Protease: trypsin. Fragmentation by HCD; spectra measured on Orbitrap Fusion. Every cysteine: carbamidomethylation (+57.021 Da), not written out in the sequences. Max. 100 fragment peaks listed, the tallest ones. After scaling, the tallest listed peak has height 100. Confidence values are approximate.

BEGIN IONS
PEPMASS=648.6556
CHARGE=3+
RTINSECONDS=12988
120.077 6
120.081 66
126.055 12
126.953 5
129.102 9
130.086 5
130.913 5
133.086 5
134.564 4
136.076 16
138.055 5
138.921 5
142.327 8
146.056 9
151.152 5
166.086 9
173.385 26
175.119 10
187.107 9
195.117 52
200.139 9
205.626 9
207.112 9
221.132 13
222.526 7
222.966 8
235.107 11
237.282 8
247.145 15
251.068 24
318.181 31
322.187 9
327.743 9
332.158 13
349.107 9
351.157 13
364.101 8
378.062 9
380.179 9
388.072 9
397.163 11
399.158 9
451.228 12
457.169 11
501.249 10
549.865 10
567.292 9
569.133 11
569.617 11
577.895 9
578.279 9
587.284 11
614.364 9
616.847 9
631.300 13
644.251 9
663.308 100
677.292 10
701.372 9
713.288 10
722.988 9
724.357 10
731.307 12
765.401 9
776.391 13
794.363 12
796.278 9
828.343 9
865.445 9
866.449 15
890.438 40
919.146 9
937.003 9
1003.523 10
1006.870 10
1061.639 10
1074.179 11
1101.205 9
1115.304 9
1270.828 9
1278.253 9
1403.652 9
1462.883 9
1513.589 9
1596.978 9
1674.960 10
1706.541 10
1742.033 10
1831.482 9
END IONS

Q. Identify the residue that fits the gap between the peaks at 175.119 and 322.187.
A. The gap comes to 147.068. The residue that fits is phenylalanine (F), residue mass 147.068.

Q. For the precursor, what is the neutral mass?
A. The value is 1942.945 Da, the product of (m/z − 1.00728) and 3.

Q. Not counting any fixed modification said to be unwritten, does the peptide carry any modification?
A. None to report.

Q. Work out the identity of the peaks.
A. 175.12 is y1, 322.19 is y2, 451.23 is y3, 663.31 is y5, 332.16 is y5++, 776.39 is y6, 890.44 is y7, 1003.52 is y8, 235.11 is b2, 731.31 is b6, 828.34 is b7, 713.29 is b6-H2O, 207.11 is a2, 120.08 is imm F

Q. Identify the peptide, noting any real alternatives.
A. FSFSDFPLLNLPDEFR
Est. probability: 99%

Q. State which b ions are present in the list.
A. b2, b6 and b7.